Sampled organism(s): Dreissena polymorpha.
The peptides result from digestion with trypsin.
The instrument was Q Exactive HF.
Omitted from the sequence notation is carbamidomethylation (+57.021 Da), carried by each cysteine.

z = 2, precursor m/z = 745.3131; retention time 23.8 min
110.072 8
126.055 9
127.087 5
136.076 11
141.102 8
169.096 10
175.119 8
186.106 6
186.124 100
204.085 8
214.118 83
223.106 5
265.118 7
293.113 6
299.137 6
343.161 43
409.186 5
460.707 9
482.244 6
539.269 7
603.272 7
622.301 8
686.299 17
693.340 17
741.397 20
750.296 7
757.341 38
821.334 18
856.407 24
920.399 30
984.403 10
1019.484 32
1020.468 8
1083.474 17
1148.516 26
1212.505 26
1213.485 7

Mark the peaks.
110.072 → immonium H
136.076 → immonium Y
175.119 → y1
186.124 → a2
214.118 → b2
265.118 → internal EY-CO
293.113 → internal EY
343.161 → b3
409.186 → y3
482.244 → y4-CH4SO
539.269 → y5-CH4SO
603.272 → y5
686.299 → y6-CH4SO
750.296 → y6
757.341 → y7-CH4SO
821.334 → y7
920.399 → y8-CH4SO
984.403 → y8
1083.474 → y9-CH4SO
1212.505 → y10-CH4SO

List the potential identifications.
1. NVEYYAM[Oxidation]GHM[Oxidation]SR (prob. 99%)

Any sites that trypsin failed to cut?
No missed sites.

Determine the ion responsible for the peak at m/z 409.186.
The peak at m/z 409.186 belongs to y3, i.e. the last 3 residues (MSR), charge 1+.

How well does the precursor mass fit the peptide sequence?
Theoretical m/z 745.3136; mass error -0.6 ppm.